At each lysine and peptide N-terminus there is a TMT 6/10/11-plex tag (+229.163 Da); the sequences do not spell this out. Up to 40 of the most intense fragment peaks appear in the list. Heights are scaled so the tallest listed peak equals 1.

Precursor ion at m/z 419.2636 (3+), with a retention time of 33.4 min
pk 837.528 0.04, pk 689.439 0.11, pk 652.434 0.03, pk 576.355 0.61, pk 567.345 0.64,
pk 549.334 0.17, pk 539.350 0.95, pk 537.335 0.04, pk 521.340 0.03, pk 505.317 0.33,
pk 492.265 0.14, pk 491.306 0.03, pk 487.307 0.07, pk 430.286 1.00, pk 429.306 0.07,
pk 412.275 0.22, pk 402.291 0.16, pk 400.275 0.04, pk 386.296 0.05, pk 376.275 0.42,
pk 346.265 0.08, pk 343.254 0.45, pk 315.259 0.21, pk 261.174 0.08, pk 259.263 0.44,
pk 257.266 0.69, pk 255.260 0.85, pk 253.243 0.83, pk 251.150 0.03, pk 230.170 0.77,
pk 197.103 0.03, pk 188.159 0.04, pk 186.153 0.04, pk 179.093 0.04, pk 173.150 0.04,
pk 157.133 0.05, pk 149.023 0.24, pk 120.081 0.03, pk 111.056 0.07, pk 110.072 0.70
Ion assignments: {"y1": 376.275, "y2": 505.317, "y3": 576.355, "y4": 689.439, "b1": 343.254, "b2": 430.286, "b3": 567.345, "y2-H2O": 487.307, "b2-H2O": 412.275, "b3-H2O": 549.334, "a1": 315.259, "a2": 402.291, "a3": 539.350, "internal HL": 251.150, "immonium H": 110.072, "cleaved tag": 230.170}
Candidate peptides:
1. ISHLAEK, probability 0.98
Precursor error: -1.0 ppm | Cleavages seen: 6 of 6 | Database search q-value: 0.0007 | Residues whose order the peaks leave open: none

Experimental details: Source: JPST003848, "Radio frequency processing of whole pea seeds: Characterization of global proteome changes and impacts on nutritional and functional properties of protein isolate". The biological source of the sample is Lathyrus oleraceus subsp. oleraceus. Digestion protease: trypsin. Data were collected on Q Exactive.